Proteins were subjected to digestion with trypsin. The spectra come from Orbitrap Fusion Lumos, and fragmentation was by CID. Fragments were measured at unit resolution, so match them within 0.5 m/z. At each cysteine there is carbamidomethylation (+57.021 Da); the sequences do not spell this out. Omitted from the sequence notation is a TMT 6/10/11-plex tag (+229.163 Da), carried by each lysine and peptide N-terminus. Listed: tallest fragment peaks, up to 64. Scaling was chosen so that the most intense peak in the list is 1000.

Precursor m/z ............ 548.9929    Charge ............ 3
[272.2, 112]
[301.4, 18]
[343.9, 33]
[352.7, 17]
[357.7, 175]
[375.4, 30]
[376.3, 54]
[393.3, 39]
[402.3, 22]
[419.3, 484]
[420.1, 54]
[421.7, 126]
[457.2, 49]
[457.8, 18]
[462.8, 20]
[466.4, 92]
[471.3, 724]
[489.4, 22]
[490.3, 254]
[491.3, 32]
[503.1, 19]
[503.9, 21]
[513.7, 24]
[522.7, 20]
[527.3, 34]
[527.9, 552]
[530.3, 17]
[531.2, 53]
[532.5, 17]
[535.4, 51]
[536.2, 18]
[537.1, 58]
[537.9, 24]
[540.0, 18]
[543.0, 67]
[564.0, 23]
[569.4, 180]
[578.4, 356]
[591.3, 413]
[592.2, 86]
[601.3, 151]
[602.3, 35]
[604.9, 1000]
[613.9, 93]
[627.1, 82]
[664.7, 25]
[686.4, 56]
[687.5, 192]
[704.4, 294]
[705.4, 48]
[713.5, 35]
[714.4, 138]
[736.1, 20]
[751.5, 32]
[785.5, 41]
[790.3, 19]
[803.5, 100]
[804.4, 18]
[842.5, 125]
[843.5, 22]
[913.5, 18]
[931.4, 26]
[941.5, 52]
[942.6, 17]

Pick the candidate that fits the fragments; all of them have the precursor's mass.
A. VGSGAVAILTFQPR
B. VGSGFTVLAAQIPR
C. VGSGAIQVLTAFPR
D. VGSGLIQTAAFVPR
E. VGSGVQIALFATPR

C, which is VGSGAIQVLTAFPR.

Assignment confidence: 99%
Assignments: y_2 272.2, b_6^2 357.7, y_3 419.3, y_3 13C 420.1, b_7^2 421.7, y_8^2 466.4, b_8^2 471.3, y_4 490.3, y_4 13C 491.3, y_9^2 522.7, b_9^2 527.9, b_4 530.3, b_10-H2O^2 569.4, b_10^2 578.4, y_5 591.3, y_5 13C 592.2, b_5 601.3, b_5 13C 602.3, b_11-H2O^2 604.9, b_11^2 613.9, b_12^2 or y_6-NH3 687.5, y_6 704.4, y_6 13C 705.4, b_6 714.4, b_13^2 736.1, y_7-H2O 785.5, y_7 803.5, y_7 13C 804.4, b_7 842.5, b_7 13C 843.5, b_8 941.5, b_8 13C 942.6